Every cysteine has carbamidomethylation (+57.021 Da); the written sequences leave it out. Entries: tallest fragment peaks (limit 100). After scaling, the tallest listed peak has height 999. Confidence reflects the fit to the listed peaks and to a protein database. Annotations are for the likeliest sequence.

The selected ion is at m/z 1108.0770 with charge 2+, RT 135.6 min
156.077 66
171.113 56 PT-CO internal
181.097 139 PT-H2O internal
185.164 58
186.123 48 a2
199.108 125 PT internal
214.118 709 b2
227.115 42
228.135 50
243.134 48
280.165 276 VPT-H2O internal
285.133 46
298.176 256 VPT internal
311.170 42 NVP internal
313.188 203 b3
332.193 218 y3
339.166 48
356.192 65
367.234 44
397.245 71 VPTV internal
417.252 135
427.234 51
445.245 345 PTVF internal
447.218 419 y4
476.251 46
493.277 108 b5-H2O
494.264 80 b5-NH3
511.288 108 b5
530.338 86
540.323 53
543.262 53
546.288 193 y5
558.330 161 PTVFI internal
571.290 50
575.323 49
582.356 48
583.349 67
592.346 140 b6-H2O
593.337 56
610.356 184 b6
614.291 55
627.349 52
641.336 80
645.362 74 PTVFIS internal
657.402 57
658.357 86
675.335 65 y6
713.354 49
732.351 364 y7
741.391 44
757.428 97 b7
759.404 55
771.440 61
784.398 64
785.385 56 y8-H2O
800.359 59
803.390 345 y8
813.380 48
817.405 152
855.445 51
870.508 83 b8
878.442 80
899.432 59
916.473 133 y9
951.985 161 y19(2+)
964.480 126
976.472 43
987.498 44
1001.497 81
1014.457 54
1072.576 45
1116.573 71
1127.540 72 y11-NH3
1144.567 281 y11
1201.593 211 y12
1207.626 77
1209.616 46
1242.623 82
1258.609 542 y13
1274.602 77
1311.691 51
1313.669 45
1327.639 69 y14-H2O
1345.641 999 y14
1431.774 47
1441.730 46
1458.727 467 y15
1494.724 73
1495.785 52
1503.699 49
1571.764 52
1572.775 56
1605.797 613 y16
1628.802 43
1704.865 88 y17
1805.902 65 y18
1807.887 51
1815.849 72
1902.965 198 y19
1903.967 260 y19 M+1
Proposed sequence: VNVPTVFISGGPMLAGEVN(+0.98)GQK, near certain, 99%
Mods: deamidation on N19 | Theoretical neutral mass: 2214.1355 Da | Backbone bonds with an ion: 17 of 21 | From protein: Dihydroxy-acid dehydratase (ilvD, O67009) | Position in protein: 135-156 | Order taken from the database: V1-N2, P12-M13, G20-K22

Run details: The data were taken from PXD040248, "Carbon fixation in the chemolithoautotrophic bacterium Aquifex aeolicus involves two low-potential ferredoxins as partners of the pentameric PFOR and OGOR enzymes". Sample organism: Aquifex aeolicus. Experimental condition: strain: VF5; material: cells; medium: SME mineral medium with thiosulfate under H2/CO2; time: late exponential phase; extract: total protein extract (5% SDS), S-Trap digestion. Peptides were produced with trypsin as the protease. Recorded with HCD fragmentation (instrument: Q Exactive).